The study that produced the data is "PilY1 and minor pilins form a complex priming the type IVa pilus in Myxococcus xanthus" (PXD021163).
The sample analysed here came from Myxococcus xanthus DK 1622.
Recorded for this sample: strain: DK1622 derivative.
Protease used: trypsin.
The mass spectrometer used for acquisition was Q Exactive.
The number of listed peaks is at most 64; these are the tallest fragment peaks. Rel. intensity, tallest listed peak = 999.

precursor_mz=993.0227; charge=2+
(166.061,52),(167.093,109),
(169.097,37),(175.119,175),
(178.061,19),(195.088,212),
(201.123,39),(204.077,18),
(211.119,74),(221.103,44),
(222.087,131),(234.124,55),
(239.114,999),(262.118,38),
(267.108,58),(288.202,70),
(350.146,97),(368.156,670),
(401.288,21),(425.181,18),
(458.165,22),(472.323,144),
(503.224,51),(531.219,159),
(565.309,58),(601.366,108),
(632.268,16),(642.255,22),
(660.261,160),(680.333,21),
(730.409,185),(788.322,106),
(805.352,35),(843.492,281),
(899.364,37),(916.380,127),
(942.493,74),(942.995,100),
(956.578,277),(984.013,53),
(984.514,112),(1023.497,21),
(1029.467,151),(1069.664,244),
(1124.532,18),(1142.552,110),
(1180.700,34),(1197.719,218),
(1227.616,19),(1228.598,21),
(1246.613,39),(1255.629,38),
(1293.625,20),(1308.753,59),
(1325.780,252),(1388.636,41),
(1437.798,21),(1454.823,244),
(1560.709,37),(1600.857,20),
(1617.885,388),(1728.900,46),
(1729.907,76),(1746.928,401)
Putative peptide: THEYEQQLIIEEAILR (near certain, 99%)
PTMs: none
Elemental formula: C88H141N23O29
Mass error: +2.2 ppm
Bonds covered: 15 of 15
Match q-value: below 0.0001
Source protein: oxoglutarate dehydrogenase (succinyl-transferring) (sucA, Q1CZK3)
Residues: 942-957
Organism: Myxococcus xanthus
Neutral mass: 1984.031 Da
Annotated peaks: 175.119 y1; 211.119 a2; 221.103 b2-H2O; 239.114 b2; 267.108 int HE; 288.202 y2; 350.146 b3-H2O; 368.156 b3; 401.288 y3; 472.323 y4; 503.224 a4; 531.219 b4; 601.366 y5; 632.268 a5; 642.255 b5-H2O; 660.261 b5; 730.409 y6; 788.322 b6; 843.492 y7; 916.380 b7; 942.493 y15 2+; 942.995 y15 2+ M+1; 956.578 y8; 984.013 prec-H2O 2+; 984.514 prec-NH3 2+; 1029.467 b8; 1069.664 y9; 1124.532 b9-H2O; 1142.552 b9; 1180.700 y10-NH3; 1197.719 y10; 1255.629 b10; 1308.753 y11-NH3; 1325.780 y11; 1437.798 y12-NH3; 1454.823 y12; 1600.857 y13-NH3; 1617.885 y13; 1729.907 y14-NH3; 1746.928 y14